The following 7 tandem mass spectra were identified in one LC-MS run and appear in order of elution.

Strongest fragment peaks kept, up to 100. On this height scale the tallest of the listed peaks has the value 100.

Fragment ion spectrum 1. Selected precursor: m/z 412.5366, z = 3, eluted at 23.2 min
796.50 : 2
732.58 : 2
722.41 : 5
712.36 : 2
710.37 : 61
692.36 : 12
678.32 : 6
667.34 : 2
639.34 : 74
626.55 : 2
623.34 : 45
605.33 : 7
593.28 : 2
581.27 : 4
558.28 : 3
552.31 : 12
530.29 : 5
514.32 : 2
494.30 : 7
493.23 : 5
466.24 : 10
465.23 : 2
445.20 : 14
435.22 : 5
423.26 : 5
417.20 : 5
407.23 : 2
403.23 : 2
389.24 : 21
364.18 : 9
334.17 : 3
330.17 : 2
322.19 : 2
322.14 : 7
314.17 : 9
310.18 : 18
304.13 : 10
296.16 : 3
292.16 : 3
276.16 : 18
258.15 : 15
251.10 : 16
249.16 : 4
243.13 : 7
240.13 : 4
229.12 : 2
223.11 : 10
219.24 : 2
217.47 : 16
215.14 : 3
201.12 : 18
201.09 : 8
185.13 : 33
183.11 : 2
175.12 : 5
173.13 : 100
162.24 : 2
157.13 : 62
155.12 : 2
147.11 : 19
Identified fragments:
175.12  y1
322.19  y2
466.24  y4
581.27  y5
678.32  y6
445.20  b3
223.11  b3^2
558.28  b4
417.20  a3
530.29  a4
First choice: RC[+57.0215]QLPDGSFR (90%)

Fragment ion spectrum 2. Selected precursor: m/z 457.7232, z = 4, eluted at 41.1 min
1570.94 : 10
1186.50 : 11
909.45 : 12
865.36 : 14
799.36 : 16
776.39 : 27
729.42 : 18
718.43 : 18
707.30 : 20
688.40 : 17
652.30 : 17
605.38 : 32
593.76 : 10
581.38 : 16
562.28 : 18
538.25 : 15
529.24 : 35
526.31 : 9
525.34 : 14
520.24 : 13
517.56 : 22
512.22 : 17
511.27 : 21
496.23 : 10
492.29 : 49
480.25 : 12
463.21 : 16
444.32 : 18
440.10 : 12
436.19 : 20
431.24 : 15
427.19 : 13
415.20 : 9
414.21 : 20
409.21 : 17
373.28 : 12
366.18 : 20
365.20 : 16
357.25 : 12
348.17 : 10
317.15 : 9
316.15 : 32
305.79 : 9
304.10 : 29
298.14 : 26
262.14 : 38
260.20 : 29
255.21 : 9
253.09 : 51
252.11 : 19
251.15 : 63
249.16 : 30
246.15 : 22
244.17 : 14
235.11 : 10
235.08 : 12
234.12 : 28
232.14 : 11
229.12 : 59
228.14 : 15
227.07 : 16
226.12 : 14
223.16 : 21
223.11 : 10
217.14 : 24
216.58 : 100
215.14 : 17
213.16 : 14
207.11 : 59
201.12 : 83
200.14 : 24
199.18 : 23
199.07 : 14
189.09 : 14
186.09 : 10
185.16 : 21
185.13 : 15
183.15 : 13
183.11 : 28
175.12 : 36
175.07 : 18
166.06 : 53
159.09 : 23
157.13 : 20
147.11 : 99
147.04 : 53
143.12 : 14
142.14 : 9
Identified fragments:
147.11  y1
260.20  y2
373.28  y3
444.32  y4
581.38  y5
718.43  y6
511.27  y9^2
229.12  b2
316.15  b3
463.21  b4
298.14  b3-H2O
201.12  a2
First choice: LDSFQDTGMDHHALLK (99%)

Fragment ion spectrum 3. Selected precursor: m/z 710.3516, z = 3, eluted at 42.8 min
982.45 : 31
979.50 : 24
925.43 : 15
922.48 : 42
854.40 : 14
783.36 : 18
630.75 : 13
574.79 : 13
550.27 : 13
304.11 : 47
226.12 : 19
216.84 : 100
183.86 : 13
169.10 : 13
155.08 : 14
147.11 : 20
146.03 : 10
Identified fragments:
922.48  y8
979.50  y9
783.36  b7
854.40  b8
925.43  b9
982.45  b10
226.12  int AGP
First choice: REEEPAAAAGPAGPGPYGYIR (90%)

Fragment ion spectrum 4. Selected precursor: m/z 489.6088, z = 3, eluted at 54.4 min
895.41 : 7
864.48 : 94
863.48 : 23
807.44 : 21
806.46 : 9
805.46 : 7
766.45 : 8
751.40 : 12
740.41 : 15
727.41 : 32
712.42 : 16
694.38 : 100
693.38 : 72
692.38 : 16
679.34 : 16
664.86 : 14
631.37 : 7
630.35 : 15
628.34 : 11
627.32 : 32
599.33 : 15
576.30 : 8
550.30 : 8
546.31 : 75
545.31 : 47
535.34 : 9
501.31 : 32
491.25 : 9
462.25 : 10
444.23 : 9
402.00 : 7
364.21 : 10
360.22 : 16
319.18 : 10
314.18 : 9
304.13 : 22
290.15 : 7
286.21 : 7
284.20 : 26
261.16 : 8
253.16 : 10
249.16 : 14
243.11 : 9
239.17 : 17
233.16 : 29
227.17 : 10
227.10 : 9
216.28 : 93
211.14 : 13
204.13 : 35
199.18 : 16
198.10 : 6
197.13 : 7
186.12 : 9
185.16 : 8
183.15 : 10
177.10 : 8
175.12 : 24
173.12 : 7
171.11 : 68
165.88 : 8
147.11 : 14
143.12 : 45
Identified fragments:
175.12  y1
173.12  y3^2
501.31  y5
630.35  y6
727.41  y7
364.21  y7^2
627.32  b5
740.41  b6
462.25  b4-H2O
599.33  a5
First choice: ERPPFIPEGVVAR (90%)

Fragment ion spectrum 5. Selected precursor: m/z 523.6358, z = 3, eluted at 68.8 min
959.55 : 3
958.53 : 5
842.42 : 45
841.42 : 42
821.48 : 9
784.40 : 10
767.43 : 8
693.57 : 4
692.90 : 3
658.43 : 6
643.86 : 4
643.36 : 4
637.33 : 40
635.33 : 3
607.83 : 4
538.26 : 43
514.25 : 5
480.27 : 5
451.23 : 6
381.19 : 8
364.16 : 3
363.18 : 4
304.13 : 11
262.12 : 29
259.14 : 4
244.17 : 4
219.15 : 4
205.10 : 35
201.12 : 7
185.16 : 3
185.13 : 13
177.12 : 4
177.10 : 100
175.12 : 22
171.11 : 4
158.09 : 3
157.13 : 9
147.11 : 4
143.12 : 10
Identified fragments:
175.12  y1
658.43  y6
821.48  y7
958.53  y8
607.83  y11^2
643.36  y12^2
692.90  y13^2
185.13  b2
158.09  y1-NH3
157.13  a2
643.86  y12^2 13C
First choice: IAVAGAQHYLSAVLR (90%)

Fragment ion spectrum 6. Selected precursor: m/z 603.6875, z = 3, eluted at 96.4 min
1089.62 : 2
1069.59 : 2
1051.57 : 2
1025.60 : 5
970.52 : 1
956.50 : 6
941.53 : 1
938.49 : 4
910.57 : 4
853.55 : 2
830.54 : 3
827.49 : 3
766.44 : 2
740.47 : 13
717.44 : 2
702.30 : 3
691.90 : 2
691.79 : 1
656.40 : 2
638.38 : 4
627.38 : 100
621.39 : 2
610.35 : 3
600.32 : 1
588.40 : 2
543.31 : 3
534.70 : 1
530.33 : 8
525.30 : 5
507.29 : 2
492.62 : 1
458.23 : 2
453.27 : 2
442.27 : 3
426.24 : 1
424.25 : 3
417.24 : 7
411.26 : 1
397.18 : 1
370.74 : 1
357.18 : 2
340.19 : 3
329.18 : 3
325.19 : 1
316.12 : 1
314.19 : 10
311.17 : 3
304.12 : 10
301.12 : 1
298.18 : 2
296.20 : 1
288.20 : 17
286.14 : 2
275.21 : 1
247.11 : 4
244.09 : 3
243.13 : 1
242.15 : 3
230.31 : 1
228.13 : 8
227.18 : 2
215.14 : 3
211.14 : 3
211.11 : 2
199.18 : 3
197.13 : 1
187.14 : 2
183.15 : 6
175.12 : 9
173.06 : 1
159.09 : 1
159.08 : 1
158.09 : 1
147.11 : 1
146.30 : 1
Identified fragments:
175.12  y1
288.20  y2
417.24  y3
530.33  y4
627.38  y5
314.19  y5^2
740.47  y6
370.74  y6^2
853.55  y7
910.57  y8
1025.60  y9
228.13  b2
329.18  b3
442.27  b4
543.31  b5
656.40  b6
956.50  b9
1069.59  b10
158.09  y1-NH3
610.35  y5-NH3
211.11  b2-NH3
311.17  b3-H2O
424.25  b4-H2O
525.30  b5-H2O
638.38  b6-H2O
766.44  b7-H2O
938.49  b9-H2O
1051.57  b10-H2O
173.06  int DG
183.15  int IP-CO
187.14  int TL-CO
197.13  int TL-H2O
199.18  int LI-CO
211.14  int IP
215.14  int TL
227.18  int LI
242.15  int LQ
243.13  int LE
244.09  int QD
286.14  int DGL
301.12  int QDG
340.19  int PLE
357.18  int LQD
453.27  int IPLE
458.23  int TLQD
First choice: VQTLTLQDGLIPLEIR (99%)

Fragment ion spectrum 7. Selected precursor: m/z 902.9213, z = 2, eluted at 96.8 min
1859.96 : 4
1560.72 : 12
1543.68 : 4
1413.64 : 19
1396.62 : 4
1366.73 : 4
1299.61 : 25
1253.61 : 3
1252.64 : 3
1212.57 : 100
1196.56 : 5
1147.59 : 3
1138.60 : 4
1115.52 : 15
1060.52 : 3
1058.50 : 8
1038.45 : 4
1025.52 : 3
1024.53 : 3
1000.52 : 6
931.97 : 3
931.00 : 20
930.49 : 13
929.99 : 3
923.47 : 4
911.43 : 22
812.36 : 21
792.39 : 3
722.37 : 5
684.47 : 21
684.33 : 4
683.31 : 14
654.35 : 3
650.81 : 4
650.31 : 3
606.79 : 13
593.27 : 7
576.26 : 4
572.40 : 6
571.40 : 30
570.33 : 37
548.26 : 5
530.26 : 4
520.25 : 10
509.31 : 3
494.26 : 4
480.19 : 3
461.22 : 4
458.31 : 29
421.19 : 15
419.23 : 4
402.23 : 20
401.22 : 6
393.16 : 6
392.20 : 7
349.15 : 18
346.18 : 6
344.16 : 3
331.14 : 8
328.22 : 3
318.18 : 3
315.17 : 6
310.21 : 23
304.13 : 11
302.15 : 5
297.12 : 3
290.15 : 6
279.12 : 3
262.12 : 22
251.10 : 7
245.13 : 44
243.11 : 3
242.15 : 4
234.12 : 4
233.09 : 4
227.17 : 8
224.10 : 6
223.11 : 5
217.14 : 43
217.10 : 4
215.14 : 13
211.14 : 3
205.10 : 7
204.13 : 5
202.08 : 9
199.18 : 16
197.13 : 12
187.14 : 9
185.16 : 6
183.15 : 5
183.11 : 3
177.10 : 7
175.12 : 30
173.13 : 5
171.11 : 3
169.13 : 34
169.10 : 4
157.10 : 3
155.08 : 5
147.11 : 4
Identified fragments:
175.12  y1
290.15  y2
421.19  y3
520.25  y4
683.31  y5
812.36  y6
911.43  y7
1058.50  y8
1115.52  y9
1212.57  y10
606.79  y10^2
1299.61  y11
650.31  y11^2
1413.64  y12
1560.72  y13
245.13  b2
392.20  b3
593.27  b5
1396.62  y12-NH3
1543.68  y13-NH3
576.26  b5-NH3
217.14  a2
155.08  int PG
177.10  int GF-CO
202.08  int NS
205.10  int GF
234.12  int FN-CO
262.12  int FN
279.12  int MF
302.15  int PGF
331.14  int FNS-H2O
349.15  int FNS
393.16  int MFN
401.22  int PGFV
480.19  int MFNS
650.81  y11^2 13C
First choice: LMFNSPGFVEYVMDR (99%)
Apparently also in the isolation window: LTLVC[+57.0215]STAPGPLELDLTGDLESFKK, 3+, precursor 902.14. Ions: y1 147.11, b2 215.14, b3 328.22, y4 509.31, y9 1024.53, y11 1252.64

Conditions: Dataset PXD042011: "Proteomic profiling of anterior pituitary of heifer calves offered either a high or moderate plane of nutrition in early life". The sample under study is from Bos taurus. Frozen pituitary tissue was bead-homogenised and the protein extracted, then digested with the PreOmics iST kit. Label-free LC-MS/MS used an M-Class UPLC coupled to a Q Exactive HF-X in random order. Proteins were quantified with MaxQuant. The sample: material: anterior pituitary; time: 21 weeks of age. The proteins had been digested by trypsin. These are HCD spectra.